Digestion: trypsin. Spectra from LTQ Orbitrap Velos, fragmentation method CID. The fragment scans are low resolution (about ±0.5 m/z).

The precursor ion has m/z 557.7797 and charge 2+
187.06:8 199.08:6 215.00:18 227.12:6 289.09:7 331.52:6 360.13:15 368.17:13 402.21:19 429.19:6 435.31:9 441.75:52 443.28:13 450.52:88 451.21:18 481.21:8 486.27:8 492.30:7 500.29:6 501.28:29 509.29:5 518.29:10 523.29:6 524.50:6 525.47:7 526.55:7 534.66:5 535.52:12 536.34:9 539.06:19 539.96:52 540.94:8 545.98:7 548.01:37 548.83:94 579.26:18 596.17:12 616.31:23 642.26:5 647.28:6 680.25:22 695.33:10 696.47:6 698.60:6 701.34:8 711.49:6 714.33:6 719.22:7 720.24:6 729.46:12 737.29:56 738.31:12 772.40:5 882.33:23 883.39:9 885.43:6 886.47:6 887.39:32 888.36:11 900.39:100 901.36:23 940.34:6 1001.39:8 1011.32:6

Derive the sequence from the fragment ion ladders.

The precursor's neutral mass is 1113.545 Da, given m/z 557.7797 and charge 2+.

Take water plus a proton (19.018) as the start and read the y series from the C-terminus:
y 579.26: +560.24 = residues left unassigned
y 680.25: +100.99 = T
y 737.29: +57.04 = G
y 900.39: +163.10 = Y
y 1001.39: +101.00 = T
Whole peptide (MH+) minus the last y ion: 113.16 = L/I

From the N-terminus, the b series, with one proton (1.007) as its origin:
b2 215.00: +213.99 = perhaps D + V, or L/I + T (order unknown)
b4 435.31: +220.31 = perhaps G + Y (order unknown)
b 940.34: +505.03 = residues left unassigned
From: last b ion; to: whole peptide (MH+ - H2O); difference: 156.20 = R

Between the cleavages of b 940.34 and y 579.26, by the precursor mass: 404.04 = residues left unassigned

These singly charged ions give only part of the sequence: LTYGT{404.04}R. L stands for leucine or isoleucine, which have the same mass.

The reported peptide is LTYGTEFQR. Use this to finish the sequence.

- EFQ: calculated 404.170, observed 404.04
Calculated mass 1113.545 Da; observed 1113.545 Da.

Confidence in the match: 0.99
Fragment matches:
* 187.06 = a2
* 215.00 = b2
* 360.13 = b3-H2O
* 435.31 = b4
* 441.75 = y7-H2O^2
* 450.52 = y7^2
* 501.28 = y8^2
* 518.29 = b5-H2O
* 548.83 = prec-H2O^2
* 579.26 = y4
* 647.28 = b6-H2O
* 680.25 = y5
* 719.22 = y6-H2O
* 737.29 = y6
* 738.31 = y6+i
* 882.33 = y7-H2O
* 900.39 = y7
* 901.36 = y7+i
* 940.34 = b8
* 1001.39 = y8